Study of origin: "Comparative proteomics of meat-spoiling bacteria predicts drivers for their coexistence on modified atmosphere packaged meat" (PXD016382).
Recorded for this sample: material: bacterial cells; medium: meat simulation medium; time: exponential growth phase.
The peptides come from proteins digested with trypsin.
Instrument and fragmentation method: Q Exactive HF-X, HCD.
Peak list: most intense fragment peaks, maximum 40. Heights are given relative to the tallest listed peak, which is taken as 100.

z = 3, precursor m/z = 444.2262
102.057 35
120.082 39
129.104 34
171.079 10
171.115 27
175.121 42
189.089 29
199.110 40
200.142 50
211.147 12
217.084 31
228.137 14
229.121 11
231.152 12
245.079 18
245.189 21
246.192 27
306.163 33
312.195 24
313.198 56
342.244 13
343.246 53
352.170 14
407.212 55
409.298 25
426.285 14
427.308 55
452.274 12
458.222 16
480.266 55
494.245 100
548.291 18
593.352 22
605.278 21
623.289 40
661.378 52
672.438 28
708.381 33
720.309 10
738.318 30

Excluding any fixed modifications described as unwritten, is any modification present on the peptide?
No, there is none to report.

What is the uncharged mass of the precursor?
1329.657 Da, the result of (m/z minus 1.00728) times 3.

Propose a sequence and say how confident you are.
1. KFGFLDESTMR (very strong)

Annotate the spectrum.
102.06 -> Imm-E, 120.08 -> Imm-F, 175.12 -> y1, 306.16 -> y2, 352.17 -> int FGF, 407.21 -> y3, 452.27 -> a4, 480.27 -> b4, 494.25 -> y4, 593.35 -> b5, 605.28 -> y5-H2O, 623.29 -> y5, 708.38 -> b6, 720.31 -> y6-H2O, 738.32 -> y6

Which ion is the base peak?
Peak m/z 494.245 -> y4: the last 4 residues (STMR), charge 1+.

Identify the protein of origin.
Sugar ABC transporter ATP-binding protein (KII88_04180, A0AB35FYN0, Leuconostoc gelidum), residues 107 to 117; the same sequence is also encoded elsewhere (other genes: 1).

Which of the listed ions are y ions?
y1, y2, y3, y4, y5 and y6.